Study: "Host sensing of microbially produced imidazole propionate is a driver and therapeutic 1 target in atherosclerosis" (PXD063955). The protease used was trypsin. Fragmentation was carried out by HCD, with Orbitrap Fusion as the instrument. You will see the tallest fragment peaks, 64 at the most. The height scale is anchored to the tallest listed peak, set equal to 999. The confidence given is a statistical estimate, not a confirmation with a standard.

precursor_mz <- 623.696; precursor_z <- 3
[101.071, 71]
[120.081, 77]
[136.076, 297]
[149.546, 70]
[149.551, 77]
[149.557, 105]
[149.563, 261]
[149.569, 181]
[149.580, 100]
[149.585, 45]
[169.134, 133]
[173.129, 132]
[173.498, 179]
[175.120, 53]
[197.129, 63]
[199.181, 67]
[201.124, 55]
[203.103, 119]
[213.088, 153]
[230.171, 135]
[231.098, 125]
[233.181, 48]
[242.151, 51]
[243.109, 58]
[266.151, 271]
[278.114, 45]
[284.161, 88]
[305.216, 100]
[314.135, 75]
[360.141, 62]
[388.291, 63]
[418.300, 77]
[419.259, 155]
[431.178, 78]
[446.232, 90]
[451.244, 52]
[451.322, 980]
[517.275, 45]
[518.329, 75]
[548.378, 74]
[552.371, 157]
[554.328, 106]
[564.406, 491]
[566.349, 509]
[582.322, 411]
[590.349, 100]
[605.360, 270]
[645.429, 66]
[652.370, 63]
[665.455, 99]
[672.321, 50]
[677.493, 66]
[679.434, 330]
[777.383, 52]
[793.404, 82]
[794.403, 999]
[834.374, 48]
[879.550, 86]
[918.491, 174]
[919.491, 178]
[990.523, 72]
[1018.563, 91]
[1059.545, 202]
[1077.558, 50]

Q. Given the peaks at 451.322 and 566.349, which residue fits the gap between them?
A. It works out to 115.027, which fits aspartate (D) (residue mass 115.027).

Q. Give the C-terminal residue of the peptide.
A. Residue: lysine (K).

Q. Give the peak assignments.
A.
451.322	y1
566.349	y2
679.434	y3
879.550	y5
419.259	b1
582.322	b2
794.403	b4
990.523	b6
1077.558	b7
777.383	b4-NH3
1059.545	b7-H2O
554.328	a2
169.134	int. PV-CO
173.129	int. SI-CO
197.129	int. PV
201.124	int. SI
213.088	int. PD
266.151	int. PVS-H2O
284.161	int. PVS
136.076	Y immonium
305.216	cleaved tag

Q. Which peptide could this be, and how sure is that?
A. [TMTpro]-NYPDPVSIIDK[TMTpro]
Confidence in the match: fairly confident, 90%
Next best: -

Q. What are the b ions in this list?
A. b1, b2, b4, b6 and b7.

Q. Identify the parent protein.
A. Isoleucine--tRNA ligase, cytoplasmic (Iars1, Q8BU30), residues 607 to 617.